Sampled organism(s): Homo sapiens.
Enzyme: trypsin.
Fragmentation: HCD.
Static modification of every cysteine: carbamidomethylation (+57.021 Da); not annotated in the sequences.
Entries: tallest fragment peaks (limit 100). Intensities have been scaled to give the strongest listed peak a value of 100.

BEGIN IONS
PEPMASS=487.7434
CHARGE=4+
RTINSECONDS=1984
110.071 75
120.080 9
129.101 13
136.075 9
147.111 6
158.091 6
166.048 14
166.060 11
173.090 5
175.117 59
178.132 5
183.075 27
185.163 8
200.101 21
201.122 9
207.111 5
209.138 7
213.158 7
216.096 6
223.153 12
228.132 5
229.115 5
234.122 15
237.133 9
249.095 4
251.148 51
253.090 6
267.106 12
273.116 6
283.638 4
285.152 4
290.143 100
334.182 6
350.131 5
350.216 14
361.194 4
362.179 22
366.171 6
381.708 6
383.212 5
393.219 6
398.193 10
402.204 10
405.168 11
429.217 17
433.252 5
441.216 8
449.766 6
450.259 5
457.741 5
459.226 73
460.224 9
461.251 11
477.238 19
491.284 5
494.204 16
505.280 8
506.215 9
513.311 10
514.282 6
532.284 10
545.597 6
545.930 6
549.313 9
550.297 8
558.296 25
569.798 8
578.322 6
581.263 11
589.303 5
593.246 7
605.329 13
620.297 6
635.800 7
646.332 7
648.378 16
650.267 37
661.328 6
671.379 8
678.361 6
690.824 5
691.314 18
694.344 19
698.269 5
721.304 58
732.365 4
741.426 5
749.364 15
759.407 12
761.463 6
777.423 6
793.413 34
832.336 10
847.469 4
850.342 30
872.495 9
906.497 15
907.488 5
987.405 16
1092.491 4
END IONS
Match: AQLHVQGLLHEAGSTDDR as its M+1 isotope 0.90
Modified residues: none; Chemical formula: C81H131N27O29; Theoretical neutral mass: 1945.9606 Da; Bonds covered: 15 of 17; Observed mass: 1946.944 Da (M+1 peak)
Fragment ions:
- y1, 175.117
- y2, 290.143
- y3, 405.168
- y4, 506.215
- y5, 593.246
- y6, 650.267
- y7, 721.304
- y8, 850.342
- y9, 987.405
- y9++, 494.204
- y12++, 635.800
- y14++, 749.364
- y15+++, 545.597
- b2, 200.101
- b5, 549.313
- b8, 847.469
- y1-NH3, 158.091
- y2-NH3, 273.116
- y8-H2O, 832.336
- y13-H2O++, 690.824
- y13-NH3++, 691.314
- b2-NH3, 183.075
- b5-NH3, 532.284
- internal HV-CO, 209.138
- internal AGS, 216.096
- internal LH-CO, 223.153
- internal VQ, 228.132
- internal HV, 237.133
- internal HE-H2O, 249.095
- internal LH, 251.148
- internal HE, 267.106
- internal VQG, 285.152
- internal LHV, 350.216
- immonium H, 110.071
- y15+++ isotope, 545.930